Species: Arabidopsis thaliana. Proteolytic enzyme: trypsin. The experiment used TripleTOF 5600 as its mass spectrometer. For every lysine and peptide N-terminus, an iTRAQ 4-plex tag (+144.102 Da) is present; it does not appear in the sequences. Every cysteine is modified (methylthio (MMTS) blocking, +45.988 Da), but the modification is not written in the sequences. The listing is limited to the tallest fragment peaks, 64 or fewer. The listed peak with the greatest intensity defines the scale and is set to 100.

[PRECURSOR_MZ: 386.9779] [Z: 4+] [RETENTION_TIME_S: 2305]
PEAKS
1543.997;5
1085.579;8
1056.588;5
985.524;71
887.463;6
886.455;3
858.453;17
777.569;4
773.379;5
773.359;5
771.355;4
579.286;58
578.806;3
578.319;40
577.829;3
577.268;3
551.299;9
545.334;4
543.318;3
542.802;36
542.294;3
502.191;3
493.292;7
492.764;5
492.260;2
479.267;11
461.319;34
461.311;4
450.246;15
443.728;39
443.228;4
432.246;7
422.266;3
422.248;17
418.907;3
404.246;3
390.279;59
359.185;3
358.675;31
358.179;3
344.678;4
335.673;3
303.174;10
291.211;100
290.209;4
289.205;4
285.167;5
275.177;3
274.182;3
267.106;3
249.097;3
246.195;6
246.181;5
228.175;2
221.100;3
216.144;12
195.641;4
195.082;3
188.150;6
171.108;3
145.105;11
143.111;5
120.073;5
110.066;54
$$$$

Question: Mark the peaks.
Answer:
188.150 → a(1)
216.144 → b(1)
249.097 → int. EH-18
267.106 → int. EH
285.167 → b(2)-18
291.211 → y(1)
303.174 → b(2)
358.675 → b(5)(2+)
390.279 → y(2)
422.248 → a(3)
443.728 → b(7)(2+)
450.246 → b(3)
461.319 → y(3)
542.802 → b(9)(2+)
578.319 → b(10)(2+)
579.286 → b(4)
773.379 → b(6)
858.453 → a(7)
886.455 → b(7)
985.524 → b(8)

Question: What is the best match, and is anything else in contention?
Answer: ASFEHGLVVAVK 99%

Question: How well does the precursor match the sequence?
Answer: A theoretical m/z of 386.9814 puts the error at -9.1 ppm.

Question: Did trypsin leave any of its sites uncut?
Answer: No.